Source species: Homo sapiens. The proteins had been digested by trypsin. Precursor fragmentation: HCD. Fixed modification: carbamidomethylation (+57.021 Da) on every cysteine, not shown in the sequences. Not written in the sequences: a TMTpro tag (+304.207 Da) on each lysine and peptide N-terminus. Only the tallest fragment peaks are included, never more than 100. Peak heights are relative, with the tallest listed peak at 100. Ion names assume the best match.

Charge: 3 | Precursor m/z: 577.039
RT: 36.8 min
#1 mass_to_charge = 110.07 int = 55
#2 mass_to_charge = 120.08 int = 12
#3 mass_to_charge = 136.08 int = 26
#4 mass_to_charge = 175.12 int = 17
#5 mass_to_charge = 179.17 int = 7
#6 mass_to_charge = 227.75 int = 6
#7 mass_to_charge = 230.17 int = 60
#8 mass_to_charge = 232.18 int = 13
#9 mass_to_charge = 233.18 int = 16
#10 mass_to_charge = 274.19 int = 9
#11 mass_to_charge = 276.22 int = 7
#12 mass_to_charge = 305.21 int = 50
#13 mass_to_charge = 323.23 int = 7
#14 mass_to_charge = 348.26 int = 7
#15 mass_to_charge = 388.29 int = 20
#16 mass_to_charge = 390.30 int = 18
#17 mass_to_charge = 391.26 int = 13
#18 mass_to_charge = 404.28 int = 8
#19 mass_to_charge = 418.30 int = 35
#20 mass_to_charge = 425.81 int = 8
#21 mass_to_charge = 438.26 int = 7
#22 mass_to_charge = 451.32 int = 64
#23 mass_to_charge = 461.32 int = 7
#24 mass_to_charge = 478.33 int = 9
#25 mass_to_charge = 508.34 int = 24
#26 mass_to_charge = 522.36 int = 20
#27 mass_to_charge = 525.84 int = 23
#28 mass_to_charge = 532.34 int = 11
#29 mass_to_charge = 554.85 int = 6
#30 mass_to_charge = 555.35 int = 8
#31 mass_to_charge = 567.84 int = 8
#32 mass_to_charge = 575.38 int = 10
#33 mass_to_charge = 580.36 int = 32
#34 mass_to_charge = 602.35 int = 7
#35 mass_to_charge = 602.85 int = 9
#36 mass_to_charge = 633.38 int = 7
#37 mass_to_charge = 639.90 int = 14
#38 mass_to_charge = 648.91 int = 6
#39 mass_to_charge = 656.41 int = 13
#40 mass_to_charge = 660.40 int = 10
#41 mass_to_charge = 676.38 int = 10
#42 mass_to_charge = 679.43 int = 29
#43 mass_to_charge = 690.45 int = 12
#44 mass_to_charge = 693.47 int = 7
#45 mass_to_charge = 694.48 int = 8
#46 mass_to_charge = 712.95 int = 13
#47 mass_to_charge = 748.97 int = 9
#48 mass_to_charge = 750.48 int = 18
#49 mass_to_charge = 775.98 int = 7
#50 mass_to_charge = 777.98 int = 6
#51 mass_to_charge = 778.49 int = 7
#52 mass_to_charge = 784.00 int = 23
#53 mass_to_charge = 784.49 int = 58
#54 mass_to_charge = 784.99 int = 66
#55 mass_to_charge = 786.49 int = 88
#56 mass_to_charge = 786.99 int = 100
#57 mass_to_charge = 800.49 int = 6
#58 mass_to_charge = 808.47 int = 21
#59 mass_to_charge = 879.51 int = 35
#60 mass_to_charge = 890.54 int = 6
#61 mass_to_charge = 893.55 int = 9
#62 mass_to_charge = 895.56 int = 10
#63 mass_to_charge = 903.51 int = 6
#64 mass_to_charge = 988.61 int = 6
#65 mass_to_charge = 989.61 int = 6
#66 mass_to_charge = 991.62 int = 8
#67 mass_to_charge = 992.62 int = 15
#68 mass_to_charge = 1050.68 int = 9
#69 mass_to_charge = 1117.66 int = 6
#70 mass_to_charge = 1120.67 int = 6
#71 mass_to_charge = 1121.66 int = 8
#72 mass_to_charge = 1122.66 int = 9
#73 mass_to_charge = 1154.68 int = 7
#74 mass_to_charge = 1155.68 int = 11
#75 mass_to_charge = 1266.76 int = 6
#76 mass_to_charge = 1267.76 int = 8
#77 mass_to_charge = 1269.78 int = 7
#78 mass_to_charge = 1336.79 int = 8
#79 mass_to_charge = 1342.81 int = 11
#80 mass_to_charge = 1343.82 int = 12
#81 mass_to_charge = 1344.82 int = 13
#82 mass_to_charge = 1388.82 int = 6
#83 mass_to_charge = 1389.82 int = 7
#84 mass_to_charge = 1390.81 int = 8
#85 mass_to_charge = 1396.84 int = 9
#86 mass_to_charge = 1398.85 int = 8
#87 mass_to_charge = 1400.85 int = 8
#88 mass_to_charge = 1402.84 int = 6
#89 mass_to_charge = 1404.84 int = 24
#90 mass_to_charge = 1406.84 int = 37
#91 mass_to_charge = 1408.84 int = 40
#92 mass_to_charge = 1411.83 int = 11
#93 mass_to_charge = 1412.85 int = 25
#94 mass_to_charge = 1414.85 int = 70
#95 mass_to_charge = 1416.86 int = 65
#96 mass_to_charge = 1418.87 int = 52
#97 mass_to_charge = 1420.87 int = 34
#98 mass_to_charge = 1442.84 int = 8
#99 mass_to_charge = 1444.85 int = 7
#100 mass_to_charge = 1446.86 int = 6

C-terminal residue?
Lysine, i.e. K.

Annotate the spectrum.
y1 451.32, intact tag 305.21, y5 879.51, b1 418.30, y2 580.36, y3 679.43, b4++ 525.84, y4 808.47, a1 390.30, b6++ 639.90, y6++ 656.41, b5++ 575.38, b4 1050.68, b2++ 425.81, b3++ 461.32

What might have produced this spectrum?
1) LKAEVEK (prob. 99%)

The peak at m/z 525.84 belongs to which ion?
Peak at m/z 525.84, assigned b4++: the first 4 residues (LKAE), charge 2+.

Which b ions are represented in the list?
b1, b2, b3, b4, b5 and b6.

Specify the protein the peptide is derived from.
Meiotic nuclear division protein 1 homolog (MND1, Q9BWT6), residues 137 to 143; the same sequence is also encoded elsewhere (other genes: 1).

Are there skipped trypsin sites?
1 found, after K2.